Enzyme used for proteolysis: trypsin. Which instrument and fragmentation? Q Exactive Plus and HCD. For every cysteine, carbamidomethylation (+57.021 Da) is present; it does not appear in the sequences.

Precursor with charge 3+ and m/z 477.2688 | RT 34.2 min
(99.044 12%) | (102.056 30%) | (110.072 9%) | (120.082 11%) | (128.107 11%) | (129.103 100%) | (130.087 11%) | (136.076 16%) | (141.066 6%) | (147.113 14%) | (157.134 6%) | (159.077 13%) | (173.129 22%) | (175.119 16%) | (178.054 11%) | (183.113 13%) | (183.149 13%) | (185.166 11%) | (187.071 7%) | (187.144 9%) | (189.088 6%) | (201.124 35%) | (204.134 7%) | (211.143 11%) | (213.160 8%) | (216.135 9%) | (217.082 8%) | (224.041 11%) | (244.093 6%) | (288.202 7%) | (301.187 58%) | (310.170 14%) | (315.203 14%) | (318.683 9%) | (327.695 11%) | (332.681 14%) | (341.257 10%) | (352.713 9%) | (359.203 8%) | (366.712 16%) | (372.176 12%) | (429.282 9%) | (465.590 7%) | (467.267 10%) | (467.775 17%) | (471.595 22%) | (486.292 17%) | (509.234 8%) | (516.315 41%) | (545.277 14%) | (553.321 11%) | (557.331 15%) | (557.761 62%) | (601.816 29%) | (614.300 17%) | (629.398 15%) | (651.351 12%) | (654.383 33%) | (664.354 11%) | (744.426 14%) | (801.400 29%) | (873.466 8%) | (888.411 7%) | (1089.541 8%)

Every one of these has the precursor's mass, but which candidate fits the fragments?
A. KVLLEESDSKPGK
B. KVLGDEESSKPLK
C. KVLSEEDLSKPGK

The answer is C.

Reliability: 0.99
Annotation:
E immonium 102.056
y1-18 129.103
y1-17 130.087
y1 147.113
y2 204.134
b2-17 211.143
y3 301.187
y6^2+ 315.203
b3 341.257
y4 429.282
precursor-17^3+ 471.595
y5 516.315
y10^2+ 545.277
b5 557.331
y11^2+ 601.816
y6 629.398
y12^2+ 651.351
y7 744.426
b7 801.400
y8 873.466
y10 1089.541